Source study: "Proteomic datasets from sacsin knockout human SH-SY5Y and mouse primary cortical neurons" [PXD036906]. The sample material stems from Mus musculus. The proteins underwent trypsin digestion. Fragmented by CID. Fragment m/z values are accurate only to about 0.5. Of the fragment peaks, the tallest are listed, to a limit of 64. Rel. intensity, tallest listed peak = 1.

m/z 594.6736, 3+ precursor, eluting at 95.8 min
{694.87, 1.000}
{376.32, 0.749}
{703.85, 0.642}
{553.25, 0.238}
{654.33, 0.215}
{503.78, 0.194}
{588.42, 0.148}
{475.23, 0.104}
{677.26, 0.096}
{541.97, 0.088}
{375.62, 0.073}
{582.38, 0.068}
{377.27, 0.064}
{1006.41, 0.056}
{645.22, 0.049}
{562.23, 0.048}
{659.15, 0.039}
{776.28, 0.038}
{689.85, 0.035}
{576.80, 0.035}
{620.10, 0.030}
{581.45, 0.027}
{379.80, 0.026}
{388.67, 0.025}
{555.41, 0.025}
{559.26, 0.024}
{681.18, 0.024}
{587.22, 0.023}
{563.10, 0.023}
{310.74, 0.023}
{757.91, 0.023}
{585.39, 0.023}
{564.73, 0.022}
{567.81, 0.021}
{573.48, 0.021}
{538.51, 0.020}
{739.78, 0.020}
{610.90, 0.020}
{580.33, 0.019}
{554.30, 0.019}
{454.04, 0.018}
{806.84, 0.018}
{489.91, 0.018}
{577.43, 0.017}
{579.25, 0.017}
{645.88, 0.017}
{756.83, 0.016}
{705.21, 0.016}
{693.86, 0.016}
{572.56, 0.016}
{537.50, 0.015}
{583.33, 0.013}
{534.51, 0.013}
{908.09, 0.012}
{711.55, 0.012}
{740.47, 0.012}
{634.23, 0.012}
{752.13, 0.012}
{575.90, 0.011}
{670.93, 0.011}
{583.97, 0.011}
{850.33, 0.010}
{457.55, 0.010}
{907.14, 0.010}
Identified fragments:
y1 +K(tmt) 376.32
y2 +V 475.23
y3 +S 562.23
y4 +D 677.26
y5 +V 776.28
y5++ 388.67
b8 1006.41
b8++ 503.78
b9++ +V 553.25
b11++ +DS 654.33
b12++ +V 703.85
b11-H2O++ 645.22
b12-H2O++ 694.87
prec-H2O+++ 588.42
y1 13C 377.27
y3 13C 563.10
Assignment: (tmt)-VTGFSEGVVDSVK(tmt) - 99%
Backbone bonds with an ion: 5 of 12